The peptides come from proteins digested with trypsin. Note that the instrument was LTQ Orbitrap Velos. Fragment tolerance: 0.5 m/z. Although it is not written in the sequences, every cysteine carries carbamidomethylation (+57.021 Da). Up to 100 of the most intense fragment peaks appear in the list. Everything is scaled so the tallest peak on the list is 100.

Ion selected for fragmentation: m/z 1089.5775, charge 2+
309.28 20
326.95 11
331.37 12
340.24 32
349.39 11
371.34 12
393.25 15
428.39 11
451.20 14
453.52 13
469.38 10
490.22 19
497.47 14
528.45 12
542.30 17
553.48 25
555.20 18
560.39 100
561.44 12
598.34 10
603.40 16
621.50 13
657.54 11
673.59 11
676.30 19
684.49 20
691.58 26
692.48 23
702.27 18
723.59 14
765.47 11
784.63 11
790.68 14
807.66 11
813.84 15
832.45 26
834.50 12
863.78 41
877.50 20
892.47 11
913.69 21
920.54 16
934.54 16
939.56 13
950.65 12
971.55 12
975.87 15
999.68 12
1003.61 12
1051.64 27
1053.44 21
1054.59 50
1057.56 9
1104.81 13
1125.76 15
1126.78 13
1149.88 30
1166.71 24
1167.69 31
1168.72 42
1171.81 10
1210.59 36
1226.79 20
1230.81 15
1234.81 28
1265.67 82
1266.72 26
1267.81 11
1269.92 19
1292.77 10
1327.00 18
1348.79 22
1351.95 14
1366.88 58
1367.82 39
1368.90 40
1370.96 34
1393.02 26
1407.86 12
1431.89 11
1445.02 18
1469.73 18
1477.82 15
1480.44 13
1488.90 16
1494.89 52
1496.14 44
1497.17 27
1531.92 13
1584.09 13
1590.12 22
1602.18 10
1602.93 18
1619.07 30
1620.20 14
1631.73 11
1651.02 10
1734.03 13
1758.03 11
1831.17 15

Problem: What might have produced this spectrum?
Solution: GLDIEGVKTVINFTMPNTTK
How sure: very high
Competing matches: -

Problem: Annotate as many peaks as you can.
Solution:
  349.39 y3
  560.39 y5
  691.58 y6
  939.56 y8
  1053.44 y9
  1166.71 y10
  1265.67 y11
  1366.88 y12
  1494.89 y13
  1651.02 y15
  528.45 b5
  684.49 b7
  913.69 b9
  1125.76 b11
  1619.07 b15
  331.37 y3-H2O
  1348.79 y12-H2O
  1368.90 b13-H2O
  371.34 a4
  784.63 a8
  561.44 y5 iso1
  1266.72 y11 iso1
  1367.82 y12 iso1
  1620.20 b15 iso1

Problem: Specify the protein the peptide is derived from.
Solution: Probable ATP-dependent RNA helicase DDX27 (DDX27, A0A8V0YNF9), residues 514 to 533 (shared; other genes: 1).

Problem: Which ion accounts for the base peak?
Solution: The peak at m/z 560.39 is assigned to y5, which represents the last 5 residues (PNTTK), charge 1+.